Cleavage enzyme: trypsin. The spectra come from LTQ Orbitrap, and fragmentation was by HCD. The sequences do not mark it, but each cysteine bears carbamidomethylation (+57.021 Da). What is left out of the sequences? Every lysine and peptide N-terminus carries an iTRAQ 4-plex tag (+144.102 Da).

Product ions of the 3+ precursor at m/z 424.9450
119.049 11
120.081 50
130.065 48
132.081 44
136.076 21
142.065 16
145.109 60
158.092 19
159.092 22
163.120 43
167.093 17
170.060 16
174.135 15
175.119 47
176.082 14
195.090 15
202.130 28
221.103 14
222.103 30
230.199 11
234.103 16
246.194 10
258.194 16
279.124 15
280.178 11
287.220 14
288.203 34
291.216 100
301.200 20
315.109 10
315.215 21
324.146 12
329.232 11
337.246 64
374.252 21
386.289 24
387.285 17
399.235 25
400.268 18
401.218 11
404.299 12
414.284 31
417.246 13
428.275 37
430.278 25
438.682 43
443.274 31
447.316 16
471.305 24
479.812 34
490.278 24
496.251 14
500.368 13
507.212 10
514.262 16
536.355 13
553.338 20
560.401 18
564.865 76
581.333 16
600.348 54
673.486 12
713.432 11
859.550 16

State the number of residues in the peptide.
The peptide is 9 residues long.

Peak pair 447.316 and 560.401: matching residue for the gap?
Spacing 113.085 -> leucine or isoleucine (L/I), residue mass 113.084.

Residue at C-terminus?
Arginine, written R.

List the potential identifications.
GLVGEIIKR
Chance of being right: 99%
Also possible: none

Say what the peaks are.
whole tag at 145.109, y1-NH3 at 158.092, a1 at 174.135, y1 at 175.119, b1 at 202.130, a2 at 287.220, b2 at 315.215, y4++ at 337.246, a3 at 386.289, b3 at 414.284, y6++ at 430.278, y2 at 447.316, b4 at 471.305, y7++ at 479.812, y8++ at 536.355, y3 at 560.401, b5 at 600.348, y4 at 673.486, b6 at 713.432, y6 at 859.550

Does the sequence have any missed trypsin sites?
1 skipped, after K8.

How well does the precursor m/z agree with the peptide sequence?
Computed m/z 424.9462, giving -2.9 ppm error.

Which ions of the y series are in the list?
y1, y2, y3, y4, y6, y7 and y8.

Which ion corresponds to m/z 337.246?
The signal at m/z 337.246 corresponds to y4++, namely the last 4 residues (IIKR), charge 2+.